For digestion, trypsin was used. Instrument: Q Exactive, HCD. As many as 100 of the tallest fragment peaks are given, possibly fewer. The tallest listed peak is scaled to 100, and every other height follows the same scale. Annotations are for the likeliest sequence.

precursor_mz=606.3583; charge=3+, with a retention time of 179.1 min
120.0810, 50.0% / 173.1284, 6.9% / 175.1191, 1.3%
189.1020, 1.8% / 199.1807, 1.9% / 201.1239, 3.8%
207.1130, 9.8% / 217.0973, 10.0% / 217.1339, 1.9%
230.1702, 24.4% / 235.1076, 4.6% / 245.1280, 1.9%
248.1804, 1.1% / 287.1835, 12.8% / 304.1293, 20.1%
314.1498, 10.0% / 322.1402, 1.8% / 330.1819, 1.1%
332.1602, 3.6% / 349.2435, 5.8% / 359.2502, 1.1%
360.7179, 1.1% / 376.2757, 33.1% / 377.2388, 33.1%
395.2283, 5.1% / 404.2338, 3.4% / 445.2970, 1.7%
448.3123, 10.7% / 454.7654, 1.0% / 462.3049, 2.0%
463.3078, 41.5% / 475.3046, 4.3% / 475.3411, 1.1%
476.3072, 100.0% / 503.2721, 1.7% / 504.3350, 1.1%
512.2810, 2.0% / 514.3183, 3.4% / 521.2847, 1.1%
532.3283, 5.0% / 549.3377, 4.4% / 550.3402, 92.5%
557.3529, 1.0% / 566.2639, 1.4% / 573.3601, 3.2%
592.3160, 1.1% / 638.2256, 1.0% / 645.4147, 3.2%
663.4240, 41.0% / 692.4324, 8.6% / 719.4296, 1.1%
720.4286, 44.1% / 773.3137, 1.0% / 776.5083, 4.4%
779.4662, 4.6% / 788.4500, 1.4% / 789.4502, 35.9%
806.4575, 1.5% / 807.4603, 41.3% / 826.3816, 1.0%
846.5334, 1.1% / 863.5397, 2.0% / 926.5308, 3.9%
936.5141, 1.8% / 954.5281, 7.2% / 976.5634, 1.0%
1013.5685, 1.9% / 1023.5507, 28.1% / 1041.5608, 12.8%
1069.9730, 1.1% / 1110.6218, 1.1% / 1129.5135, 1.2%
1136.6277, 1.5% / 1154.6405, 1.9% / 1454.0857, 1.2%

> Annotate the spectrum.
b2 (476.31) | y3 (550.34) | imm. F (120.08) | b4 (720.43) | y2 (463.31) | b5 (807.46) | y4 (663.42) | b5-H2O (789.45) | b1 (377.24) | y1 (376.28) | b7-H2O (1023.55) | tag ion (230.17) | SFS-H2O internal (304.13) | b7 (1041.56) | a2 (448.31) | FS-H2O internal (217.10) | PFS-H2O internal (314.15) | FS-CO internal (207.11) | a4 (692.43) | b6 (954.53) | SL-CO internal (173.13) | a1 (349.24) | y3-H2O (532.33) | a5 (779.47) | FS internal (235.11) | y5 (776.51) | a6 (926.53) | SL internal (201.12) | PFS internal (332.16) | y4-H2O (645.41) | b3 (573.36) | y6 (863.54) | PF-CO internal (217.13) | b8 (1154.64) | PF internal (245.13) | a7 (1013.57) | b6-H2O (936.51) | SFS internal (322.14) | y2-H2O (445.30) | b8-H2O (1136.63) | PFSFS internal (566.26) | y1-NH3 (359.25)

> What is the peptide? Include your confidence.
[TMT6plex]-FVPFSFSLLSSK[TMT6plex] - 99%

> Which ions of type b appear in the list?
b1, b2, b3, b4, b5, b6, b7 and b8.

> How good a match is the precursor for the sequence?
Compared with the calculated m/z (606.3586), the error amounts to -0.5 ppm.

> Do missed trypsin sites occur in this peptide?
No.

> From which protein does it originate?
V-type proton ATPase 116 kDa subunit a 2 (ATP6V0A2, Q9Y487), residues 837 to 848.